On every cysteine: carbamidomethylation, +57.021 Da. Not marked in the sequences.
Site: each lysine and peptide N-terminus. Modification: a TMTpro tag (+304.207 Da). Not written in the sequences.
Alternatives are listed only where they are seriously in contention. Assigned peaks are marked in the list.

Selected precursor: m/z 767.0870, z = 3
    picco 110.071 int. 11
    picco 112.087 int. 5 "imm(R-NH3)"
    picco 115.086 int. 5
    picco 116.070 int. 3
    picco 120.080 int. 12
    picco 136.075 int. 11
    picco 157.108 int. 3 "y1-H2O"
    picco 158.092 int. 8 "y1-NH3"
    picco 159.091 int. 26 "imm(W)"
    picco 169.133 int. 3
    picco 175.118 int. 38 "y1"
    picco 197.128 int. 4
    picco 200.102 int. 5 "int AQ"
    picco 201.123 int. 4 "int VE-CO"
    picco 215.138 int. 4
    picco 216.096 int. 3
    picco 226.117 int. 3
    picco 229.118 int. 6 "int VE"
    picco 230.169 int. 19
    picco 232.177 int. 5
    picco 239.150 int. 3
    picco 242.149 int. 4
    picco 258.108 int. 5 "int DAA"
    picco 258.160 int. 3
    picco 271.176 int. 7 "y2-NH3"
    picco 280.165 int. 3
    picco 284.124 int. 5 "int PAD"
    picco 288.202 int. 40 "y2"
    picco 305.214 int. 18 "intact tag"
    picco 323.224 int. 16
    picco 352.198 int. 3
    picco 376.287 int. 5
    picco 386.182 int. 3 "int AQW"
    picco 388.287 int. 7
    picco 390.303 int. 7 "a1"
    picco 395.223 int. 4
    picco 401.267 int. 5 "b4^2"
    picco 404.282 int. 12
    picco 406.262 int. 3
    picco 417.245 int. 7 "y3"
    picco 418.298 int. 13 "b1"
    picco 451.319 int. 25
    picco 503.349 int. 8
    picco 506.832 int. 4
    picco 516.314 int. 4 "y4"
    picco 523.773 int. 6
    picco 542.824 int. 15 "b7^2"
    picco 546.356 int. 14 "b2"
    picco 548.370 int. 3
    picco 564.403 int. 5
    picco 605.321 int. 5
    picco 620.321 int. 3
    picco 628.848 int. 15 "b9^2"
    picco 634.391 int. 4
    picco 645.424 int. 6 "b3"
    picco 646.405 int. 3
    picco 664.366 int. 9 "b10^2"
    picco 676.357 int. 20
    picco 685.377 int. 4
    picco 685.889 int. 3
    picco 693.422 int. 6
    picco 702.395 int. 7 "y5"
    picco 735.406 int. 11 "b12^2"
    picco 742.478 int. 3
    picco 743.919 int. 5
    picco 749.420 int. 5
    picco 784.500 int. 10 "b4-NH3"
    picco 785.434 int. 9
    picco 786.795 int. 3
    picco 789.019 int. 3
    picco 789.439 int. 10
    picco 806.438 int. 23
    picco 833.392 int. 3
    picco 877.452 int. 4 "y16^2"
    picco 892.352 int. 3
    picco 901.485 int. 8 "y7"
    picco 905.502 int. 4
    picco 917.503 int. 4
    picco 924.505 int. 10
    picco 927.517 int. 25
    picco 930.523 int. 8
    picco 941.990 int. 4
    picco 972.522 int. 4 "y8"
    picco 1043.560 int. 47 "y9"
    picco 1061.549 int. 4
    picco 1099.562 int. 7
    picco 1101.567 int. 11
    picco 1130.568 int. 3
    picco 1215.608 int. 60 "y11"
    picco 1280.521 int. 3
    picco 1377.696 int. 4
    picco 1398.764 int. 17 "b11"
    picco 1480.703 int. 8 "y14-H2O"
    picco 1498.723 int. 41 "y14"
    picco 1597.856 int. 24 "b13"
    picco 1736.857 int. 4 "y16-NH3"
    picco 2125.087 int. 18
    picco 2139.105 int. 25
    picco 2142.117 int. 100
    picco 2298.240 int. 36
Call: LQVRPADGDAAAQWVEIR, 0.99
Modifications: only the fixed ones | Monoisotopic mass: 2298.2405 Da | Error: -0.6 ppm | Matched intensity: 47% | Protein match: D-aminoacyl-tRNA deacylase 2 (Dtd2, Q8BHA3) | Residues: 22-39 | Taxon: Mus musculus | Observed mass: 2298.239 Da | Order not fixed by the main ion series: P5-D7, G8-D9

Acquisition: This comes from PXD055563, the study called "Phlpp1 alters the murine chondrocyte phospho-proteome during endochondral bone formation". The material is from Mus musculus. Enzyme: trypsin. Source instrument: Orbitrap Fusion Lumos.